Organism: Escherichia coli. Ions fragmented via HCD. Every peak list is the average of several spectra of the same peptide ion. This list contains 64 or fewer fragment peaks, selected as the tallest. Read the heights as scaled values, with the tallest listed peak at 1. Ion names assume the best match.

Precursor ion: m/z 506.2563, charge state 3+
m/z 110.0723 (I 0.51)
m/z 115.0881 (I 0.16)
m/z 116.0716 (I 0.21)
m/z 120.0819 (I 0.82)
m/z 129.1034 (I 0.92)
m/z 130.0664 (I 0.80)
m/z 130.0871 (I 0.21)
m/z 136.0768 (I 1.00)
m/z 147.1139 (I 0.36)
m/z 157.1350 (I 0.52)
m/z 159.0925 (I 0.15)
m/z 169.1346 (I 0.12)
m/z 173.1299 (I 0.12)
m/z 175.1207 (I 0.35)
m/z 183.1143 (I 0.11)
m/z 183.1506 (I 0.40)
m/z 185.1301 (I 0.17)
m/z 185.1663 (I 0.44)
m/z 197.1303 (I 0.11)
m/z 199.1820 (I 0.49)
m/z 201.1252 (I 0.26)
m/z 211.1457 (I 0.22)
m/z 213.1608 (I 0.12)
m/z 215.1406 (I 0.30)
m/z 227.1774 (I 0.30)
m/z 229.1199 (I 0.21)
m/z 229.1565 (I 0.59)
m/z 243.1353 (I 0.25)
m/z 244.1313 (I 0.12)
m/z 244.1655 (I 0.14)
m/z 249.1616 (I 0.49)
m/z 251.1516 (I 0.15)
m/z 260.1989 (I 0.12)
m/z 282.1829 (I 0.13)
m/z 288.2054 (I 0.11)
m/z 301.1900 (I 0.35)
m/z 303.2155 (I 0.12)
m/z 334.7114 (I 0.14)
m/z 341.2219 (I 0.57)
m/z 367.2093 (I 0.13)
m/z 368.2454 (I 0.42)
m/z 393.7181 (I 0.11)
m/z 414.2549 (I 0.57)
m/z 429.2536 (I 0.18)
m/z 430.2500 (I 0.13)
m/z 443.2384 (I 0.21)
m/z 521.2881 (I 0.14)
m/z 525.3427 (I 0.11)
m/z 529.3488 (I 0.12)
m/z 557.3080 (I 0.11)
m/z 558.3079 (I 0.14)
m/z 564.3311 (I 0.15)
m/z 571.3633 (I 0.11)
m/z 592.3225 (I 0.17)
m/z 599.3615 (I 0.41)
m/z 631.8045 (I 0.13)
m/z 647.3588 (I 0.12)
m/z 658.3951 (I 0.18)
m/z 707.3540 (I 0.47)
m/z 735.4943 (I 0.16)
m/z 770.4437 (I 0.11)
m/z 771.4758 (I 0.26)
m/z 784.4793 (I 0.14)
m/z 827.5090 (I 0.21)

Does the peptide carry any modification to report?
Yes. Modification list: cyclisation to pyroglutamate on Q1.

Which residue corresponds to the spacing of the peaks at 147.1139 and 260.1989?
The spacing comes out at 113.0850. That corresponds to leucine or isoleucine (L/I), residue mass 113.0841.

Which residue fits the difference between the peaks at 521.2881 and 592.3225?
A difference of 71.0344 is observed; it matches alanine (A), residue mass 71.0371.

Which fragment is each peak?
- 147.1139: y1+ +K
- 260.1989: y2+ +L
- 647.3588: y5+ +NWS
- 367.2093: b3+ +Q(-17.03)VR
- 521.2881: b5+ +PG
- 592.3225: b6+ +A
- 707.3540: b7+ +D
- 129.1034: y1-H2O+
- 130.0871: y1-NH3+
- 183.1143: a2+
- 564.3311: a6+
- 136.0768: Imm-Y
- 159.0925: Imm-W

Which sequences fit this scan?
Q(-17.03)VRPGADYNWSLK, almost certain, 99%

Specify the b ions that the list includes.
b3, b5, b6 and b7.

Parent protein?
Lipoyl synthase (lipA, P60716), residues 204 to 216.

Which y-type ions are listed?
y1, y2 and y5.

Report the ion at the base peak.
Assignment for m/z 136.0768: Imm-Y, i.e. the immonium ion of tyrosine.